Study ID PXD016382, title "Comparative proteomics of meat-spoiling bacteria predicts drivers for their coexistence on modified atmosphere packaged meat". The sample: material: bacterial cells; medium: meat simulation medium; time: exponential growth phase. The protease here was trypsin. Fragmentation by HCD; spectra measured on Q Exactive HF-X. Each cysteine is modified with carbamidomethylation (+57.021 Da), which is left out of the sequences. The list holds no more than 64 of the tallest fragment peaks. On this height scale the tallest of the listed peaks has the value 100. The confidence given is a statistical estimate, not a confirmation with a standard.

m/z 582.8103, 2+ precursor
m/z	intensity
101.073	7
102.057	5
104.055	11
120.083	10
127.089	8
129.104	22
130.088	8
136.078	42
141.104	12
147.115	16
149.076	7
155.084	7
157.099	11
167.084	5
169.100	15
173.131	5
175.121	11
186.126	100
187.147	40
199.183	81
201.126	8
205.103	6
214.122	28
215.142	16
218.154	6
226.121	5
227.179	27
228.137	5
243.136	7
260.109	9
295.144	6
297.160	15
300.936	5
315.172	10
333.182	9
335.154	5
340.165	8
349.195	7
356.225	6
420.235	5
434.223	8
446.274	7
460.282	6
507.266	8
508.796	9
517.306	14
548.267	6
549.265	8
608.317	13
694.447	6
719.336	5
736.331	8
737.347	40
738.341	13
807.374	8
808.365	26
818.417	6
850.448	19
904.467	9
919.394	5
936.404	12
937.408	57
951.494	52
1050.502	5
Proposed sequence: NVTIETSAMAK - 0.99
Modifications: none; Calculated mass: 1163.5856 Da; Share of listed intensity explained: 35%; Protein match: Dihydrolipoyl dehydrogenase (lpdA, A0AAW9K3A7); Taxon: Carnobacterium maltaromaticum; Neutral mass: 1163.606 Da
Fragment matches: 186.13 a(2); 951.49 y(9); 214.12 b(2); 129.10 y(1)-18; 850.45 y(8); 147.12 y(1); 297.16 b(3)-18; 608.32 y(6); 104.06 M immonium; 315.17 b(3); 201.13 y(2)-17; 507.27 y(5); 130.09 y(1)-17; 349.20 y(3); 218.15 y(2); 420.24 y(4); 102.06 E immonium
Another precursor seems to contribute: LIEAGMNVCR/2 at m/z 581.79, with 175.12 y(1); 227.18 b(2); 335.15 y(2); 356.23 b(3); 434.22 y(3); 548.27 y(4); 736.33 y(6); 807.37 y(7)